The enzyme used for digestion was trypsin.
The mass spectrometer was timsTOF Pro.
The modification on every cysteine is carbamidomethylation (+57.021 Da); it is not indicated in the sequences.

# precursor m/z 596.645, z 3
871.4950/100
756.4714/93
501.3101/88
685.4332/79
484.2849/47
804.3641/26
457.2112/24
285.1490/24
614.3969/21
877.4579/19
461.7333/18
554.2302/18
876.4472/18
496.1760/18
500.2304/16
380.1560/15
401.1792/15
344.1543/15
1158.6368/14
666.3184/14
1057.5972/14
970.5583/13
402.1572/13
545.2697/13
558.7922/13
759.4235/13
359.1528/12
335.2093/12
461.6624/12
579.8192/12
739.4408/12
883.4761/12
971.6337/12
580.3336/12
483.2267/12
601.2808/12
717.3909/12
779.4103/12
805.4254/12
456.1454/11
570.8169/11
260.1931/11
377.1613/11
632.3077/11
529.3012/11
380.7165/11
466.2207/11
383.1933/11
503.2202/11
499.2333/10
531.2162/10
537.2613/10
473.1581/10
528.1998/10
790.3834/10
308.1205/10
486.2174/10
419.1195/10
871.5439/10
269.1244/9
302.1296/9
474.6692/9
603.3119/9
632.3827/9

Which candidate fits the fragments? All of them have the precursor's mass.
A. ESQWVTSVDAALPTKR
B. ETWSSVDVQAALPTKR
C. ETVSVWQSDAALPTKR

A
Matching b and y ions: 11 for A, 5 for B and 6 for C.

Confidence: 99%
Fragment assignments:
484.28 y4-NH3
501.31 y4
503.22 a4
529.30 y10^2+
531.22 b4
570.82 y11-H2O^2+
579.82 y11^2+
614.40 y5
685.43 y6
739.44 y7-NH3
756.47 y7
871.50 y8
970.56 y9
1057.60 y10
1158.64 y11